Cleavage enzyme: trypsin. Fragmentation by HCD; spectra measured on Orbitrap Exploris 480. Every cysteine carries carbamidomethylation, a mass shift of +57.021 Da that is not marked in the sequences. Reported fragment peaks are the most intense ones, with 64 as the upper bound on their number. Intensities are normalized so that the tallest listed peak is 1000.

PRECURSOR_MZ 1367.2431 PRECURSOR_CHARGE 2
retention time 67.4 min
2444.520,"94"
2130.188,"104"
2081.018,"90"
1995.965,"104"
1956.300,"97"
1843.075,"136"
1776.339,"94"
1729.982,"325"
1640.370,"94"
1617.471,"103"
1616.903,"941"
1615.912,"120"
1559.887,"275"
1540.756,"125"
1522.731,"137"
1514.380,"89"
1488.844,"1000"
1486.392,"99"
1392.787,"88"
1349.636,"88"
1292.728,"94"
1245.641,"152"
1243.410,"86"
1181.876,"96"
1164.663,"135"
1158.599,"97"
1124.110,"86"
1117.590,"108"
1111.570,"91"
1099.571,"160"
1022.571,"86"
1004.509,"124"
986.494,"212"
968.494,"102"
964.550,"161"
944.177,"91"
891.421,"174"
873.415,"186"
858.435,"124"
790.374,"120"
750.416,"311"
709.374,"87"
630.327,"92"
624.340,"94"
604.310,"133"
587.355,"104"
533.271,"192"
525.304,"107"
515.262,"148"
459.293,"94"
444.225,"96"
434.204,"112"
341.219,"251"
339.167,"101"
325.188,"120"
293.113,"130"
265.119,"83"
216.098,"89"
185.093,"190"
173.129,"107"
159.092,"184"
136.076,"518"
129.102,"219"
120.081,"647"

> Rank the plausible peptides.
GASFAVADATLLGAPVQSLTLYQQIAK [0.99]

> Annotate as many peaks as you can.
459.293: y4, 587.355: y5, 750.416: y6, 964.550: y8, 1164.663: y10, 1292.728: y11, 1488.844: y13, 1559.887: y14, 1616.903: y15, 1729.982: y16, 1843.075: y17, 2130.188: y20, 216.098: b3, 434.204: b5, 533.271: b6, 604.310: b7, 790.374: b9, 891.421: b10, 1004.509: b11, 1117.590: b12, 1245.641: b14, 129.102: y1-H2O, 515.262: b6-H2O, 873.415: b10-H2O, 986.494: b11-H2O, 1099.571: b12-H2O, 325.188: internal-PVQ, 525.304: internal-PVQSL, 120.081: Imm-F, 136.076: Imm-Y

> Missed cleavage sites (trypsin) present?
The peptide contains none.

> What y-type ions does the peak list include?
y4, y5, y6, y8, y10, y11, y13, y14, y15, y16, y17 and y20.